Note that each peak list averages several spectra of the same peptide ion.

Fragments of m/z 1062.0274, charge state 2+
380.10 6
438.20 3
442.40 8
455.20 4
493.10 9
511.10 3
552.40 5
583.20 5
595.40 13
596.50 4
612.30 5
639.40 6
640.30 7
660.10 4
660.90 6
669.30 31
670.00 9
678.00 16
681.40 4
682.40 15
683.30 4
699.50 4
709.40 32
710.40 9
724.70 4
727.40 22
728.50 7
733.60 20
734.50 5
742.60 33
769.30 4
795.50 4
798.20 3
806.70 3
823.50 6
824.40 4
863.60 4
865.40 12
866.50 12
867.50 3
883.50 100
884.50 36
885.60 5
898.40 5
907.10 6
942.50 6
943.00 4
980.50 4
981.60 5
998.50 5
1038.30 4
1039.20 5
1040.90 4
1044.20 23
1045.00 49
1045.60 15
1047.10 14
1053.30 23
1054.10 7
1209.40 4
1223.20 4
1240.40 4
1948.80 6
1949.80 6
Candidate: Q(pyro)QASLEEQNNDALSPAIRR
Probability: 0.99
Intensity explained: 51%
Protein: Dihydrolipoyllysine-residue succinyltransferase component of 2-oxoglutarate dehydrogenase complex (sucB, P0AFG6)
Location: 102-120
Residues the ladder does not order: Q1-Q2, Q8-N10, A12-L13, S14-R18
Peak labels: 380.10 (b4-H2O), 493.10 (b5-H2O), 511.10 (b5), 595.40 (y5-NH3), 596.50 (y5-NH3 isotope), 640.30 (b6), 678.00 (y12++), 681.40 (y6-H2O), 682.40 (y6-NH3), 683.30 (y6-NH3 isotope), 699.50 (y6), 733.60 (y13-H2O++), 742.60 (y13++), 769.30 (b7), 795.50 (y7-NH3), 863.60 (y15++), 865.40 (y8-H2O), 883.50 (y8), 884.50 (y8 isotope), 907.10 (y16++), 942.50 (y17++), 980.50 (y9-H2O), 981.60 (y9-NH3), 998.50 (y9), 1053.30 (precursor-H2O++), 1240.40 (b11), 1948.80 (b18), 1949.80 (b18 isotope)

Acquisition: Taxonomy: Escherichia coli. Fragmentation was carried out by CID. Expect fragment mass errors of up to 0.5 m/z.